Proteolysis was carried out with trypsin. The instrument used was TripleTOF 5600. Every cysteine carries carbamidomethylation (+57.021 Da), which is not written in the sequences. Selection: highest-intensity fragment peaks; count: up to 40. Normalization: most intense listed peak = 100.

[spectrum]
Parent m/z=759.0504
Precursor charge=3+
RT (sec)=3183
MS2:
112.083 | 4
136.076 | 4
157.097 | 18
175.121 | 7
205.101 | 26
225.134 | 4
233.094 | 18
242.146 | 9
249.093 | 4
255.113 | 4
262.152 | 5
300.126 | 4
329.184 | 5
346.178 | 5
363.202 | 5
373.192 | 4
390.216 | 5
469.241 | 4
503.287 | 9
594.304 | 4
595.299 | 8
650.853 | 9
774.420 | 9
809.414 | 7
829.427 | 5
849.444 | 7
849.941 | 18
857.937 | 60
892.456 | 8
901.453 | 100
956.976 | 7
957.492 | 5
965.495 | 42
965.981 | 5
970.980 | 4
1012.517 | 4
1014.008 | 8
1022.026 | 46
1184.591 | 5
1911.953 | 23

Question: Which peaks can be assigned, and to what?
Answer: 175.121 is y1 | 262.152 is y2 | 390.216 is y3 | 503.287 is y4 | 774.420 is y7 | 594.304 is y10(2+) | 650.853 is y11(2+) | 809.414 is y14(2+) | 857.937 is y15(2+) | 901.453 is y16(2+) | 965.495 is y17(2+) | 1022.026 is y18(2+) | 233.094 is b2 | 346.178 is b3 | 892.456 is y16-18(2+) | 1911.953 is y17-18 | 956.976 is y17-17(2+) | 205.101 is a2 | 329.184 is internal-LQS | 373.192 is internal-MLQ

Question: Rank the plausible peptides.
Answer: TMLQSPSTELRQEAAELQSR
Estimated confidence: almost certain

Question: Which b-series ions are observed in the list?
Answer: b2 and b3.

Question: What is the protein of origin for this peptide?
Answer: Desmoplakin a (dspa, A0A8C1SCN8), residues 1009 to 1028; number of other genes with the same peptide: 7.

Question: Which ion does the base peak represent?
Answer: Identity of m/z 901.453: y16(2+) - the last 16 residues (SPSTELRQEAAELQSR), charge 2+.

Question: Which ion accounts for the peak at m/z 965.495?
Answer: Assignment for m/z 965.495: y17(2+), i.e. the last 17 residues (QSPSTELRQEAAELQSR), charge 2+.